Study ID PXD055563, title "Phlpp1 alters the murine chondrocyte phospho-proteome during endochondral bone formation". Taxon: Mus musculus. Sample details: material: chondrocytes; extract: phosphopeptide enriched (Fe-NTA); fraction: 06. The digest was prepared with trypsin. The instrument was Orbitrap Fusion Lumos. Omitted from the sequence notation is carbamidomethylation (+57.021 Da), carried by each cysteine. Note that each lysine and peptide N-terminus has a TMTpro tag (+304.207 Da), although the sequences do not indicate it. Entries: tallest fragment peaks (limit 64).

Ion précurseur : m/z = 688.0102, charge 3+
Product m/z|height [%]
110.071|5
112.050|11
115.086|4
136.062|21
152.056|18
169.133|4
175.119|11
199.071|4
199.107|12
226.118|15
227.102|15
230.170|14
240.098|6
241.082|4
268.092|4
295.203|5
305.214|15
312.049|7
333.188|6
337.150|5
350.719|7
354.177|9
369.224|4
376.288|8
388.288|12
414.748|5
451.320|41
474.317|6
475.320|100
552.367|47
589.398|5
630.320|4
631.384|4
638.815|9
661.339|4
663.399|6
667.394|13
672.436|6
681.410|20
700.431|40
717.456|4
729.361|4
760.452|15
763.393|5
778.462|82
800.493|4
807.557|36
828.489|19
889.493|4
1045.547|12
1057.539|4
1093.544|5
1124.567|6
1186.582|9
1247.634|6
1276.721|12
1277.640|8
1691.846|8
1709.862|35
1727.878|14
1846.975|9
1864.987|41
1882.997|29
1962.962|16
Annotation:
451.320  y1 +K
552.367  y2 +T
681.410  y3 +E
778.462  y4 +P
475.320  b2 +VA
700.431  b4 +PQ
828.489  b5 +Q
663.399  y3-H2O
760.452  y4-H2O
889.493  y5-H2O
1057.539  b7-H3PO4
1186.582  b8-H3PO4
376.288  a1
672.436  a4
800.493  a5
199.107  int EP-CO
226.118  int PQ
227.102  int EP
354.177  int PQQ
305.214  whole tag
Matches:
  VAPQQCS[+79.9663]EPETK (99%)
Mods: phosphorylation on S7 | Calculated monoisotopic mass: 2061.0099 Da | Precursor mass error: -0.5 ppm | Explained intensity: 51% | Bond coverage: 7 of 11 | Organism: Mus musculus | Order taken from the database: V1-A2, P3-Q4, C6-E8